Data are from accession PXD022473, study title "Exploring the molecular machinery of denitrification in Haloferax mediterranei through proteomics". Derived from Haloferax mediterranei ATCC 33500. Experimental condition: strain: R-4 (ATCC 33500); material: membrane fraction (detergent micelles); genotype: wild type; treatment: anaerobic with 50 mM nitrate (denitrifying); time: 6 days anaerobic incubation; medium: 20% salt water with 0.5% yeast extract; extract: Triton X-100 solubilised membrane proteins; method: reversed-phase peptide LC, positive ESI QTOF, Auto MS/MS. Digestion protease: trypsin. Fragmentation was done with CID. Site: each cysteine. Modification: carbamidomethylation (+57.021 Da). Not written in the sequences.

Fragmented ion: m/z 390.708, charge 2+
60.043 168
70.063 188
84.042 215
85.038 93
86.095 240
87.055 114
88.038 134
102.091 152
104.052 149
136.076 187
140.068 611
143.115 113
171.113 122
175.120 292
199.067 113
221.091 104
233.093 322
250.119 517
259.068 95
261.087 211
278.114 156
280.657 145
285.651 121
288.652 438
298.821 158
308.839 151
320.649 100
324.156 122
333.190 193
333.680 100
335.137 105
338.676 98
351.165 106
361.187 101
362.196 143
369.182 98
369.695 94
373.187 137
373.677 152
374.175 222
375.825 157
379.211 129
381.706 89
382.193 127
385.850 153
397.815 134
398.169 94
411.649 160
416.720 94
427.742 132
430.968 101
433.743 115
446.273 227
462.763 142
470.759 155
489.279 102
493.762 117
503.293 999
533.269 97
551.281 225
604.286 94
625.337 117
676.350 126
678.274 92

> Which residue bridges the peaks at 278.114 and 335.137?
The gap amounts to 57.023; the matching residue is glycine (G) at residue mass 57.021.

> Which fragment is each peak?
175.120 y1, 333.190 y3, 446.273 y4, 503.293 y5, 333.680 y6 2+, 278.114 b2, 335.137 b3, 261.087 b2-NH3, 87.055 a1, 250.119 a2, 382.193 precursor-NH3 2+, 86.095 imm L/I, 136.076 imm Y

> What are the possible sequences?
NYGLGTR
Conf.: 99%

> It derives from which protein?
Leucine--tRNA ligase (leuS, I3R1P3), residues 507 to 513.

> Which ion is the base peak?
The m/z 503.293 peak is y5, meaning the last 5 residues (GLGTR), charge 1+.